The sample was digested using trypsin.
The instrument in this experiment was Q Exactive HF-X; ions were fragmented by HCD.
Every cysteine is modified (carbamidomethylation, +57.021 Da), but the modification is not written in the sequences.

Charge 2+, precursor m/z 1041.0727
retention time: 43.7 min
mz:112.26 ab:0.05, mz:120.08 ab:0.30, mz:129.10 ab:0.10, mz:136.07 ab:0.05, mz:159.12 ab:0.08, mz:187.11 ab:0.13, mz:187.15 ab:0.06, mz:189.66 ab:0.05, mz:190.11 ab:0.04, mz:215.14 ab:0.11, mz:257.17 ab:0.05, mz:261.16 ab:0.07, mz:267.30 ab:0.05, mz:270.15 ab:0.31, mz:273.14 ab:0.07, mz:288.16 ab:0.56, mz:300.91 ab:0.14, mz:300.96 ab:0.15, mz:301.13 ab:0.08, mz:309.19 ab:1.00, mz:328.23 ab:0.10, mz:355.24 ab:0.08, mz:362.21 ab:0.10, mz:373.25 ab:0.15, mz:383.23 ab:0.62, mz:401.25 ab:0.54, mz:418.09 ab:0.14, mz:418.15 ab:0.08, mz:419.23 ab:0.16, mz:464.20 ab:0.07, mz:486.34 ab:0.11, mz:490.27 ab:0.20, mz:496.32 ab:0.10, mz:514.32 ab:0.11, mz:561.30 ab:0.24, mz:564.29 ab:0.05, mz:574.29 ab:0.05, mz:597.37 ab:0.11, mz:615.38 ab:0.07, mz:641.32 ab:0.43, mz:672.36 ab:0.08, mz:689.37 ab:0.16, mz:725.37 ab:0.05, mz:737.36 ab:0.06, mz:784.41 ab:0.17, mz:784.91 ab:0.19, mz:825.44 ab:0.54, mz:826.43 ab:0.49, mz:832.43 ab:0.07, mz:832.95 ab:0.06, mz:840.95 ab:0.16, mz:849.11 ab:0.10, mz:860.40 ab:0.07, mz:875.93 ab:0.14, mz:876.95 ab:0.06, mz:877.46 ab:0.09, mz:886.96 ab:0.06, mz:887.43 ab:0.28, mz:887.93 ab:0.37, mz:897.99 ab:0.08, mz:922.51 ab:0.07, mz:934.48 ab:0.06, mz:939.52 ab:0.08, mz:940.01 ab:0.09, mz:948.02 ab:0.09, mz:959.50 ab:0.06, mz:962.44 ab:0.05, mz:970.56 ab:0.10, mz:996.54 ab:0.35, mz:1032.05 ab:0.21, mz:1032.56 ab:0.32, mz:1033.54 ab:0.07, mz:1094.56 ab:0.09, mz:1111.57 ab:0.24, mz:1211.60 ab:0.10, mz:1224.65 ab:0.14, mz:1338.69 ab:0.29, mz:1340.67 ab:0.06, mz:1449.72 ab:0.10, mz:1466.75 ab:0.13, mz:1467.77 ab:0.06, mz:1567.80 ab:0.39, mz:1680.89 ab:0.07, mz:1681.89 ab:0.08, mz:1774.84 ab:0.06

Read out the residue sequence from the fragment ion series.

Precursor m/z = 1041.0727, charge = 2+, neutral mass = 2080.131 Da.

y series read C-terminus first; origin at water plus a proton (19.018):
y? 362.21: +343.19 = unidentified residues
y? 419.23: +57.02 = G
y? 490.27: +71.04 = A
y? 561.30: +71.03 = A
y? 689.37: +128.07 = Q
y? 826.43: +137.06 = H
y? 939.52: +113.09 = L/I
y? 996.54: +57.02 = G
y? 1111.57: +115.03 = D
y? 1224.65: +113.08 = L/I
y? 1338.69: +114.04 = N
y? 1466.75: +128.06 = Q
y? 1567.80: +101.05 = T
y? 1680.89: +113.09 = L/I
Between the last y ion and the whole peptide (MH+): 400.25 = unidentified residues

b-ion series, N-terminus onward, starting at 1.007 (a proton):
b2 187.11: +186.10 = possibly S + V
b3 288.16: +101.05 = T
b4 401.25: +113.09 = L/I
b5 514.32: +113.07 = L/I
b6 615.38: +101.06 = T
b? 970.56: +355.18 = unidentified residues

Reading, N- to C-terminus: (186.10 Da)TLLTQNLDGLHQAAG(343.19 Da) (unresolved stretches are given as masses). L stands for leucine or isoleucine, which have the same mass.

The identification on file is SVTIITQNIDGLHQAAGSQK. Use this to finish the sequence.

186.10 Da is SV, whose residues add up to 186.100.
343.19 Da is SQK, whose residues add up to 343.186.
Calculated mass 2080.091 Da; observed 2080.131 Da.

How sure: firm, 99%
Interpreted peaks: y1-H2O = 129.10, a2 = 159.12, b2 = 187.11, internal TI-CO = 187.15, internal TI = 215.14, y2-H2O = 257.17, b3-H2O = 270.15, b3 = 288.16, internal TII = 328.23, y3 = 362.21, a4 = 373.25, b4-H2O = 383.23, b4 = 401.25, y4 = 419.23, a5 = 486.34, y5 = 490.27, b5-H2O = 496.32, b5 = 514.32, y6 = 561.30, b6-H2O = 597.37, b6 = 615.38, y7 = 689.37, y14-NH3++ = 725.37, y15++ = 784.41, y15++ isotope = 784.91, y8 = 826.43, y16-NH3++ = 832.43, y16++ = 840.95, y9 = 939.52, y18++ = 948.02, b19-NH3++ = 959.50, b9 = 970.56, y10 = 996.54, parent-H2O++ = 1032.05, parent-NH3++ = 1032.56, y11-NH3 = 1094.56, y11 = 1111.57, y12 = 1224.65, y13 = 1338.69, y14-NH3 = 1449.72, y14 = 1466.75, y15 = 1567.80, y16 = 1680.89, y16 isotope = 1681.89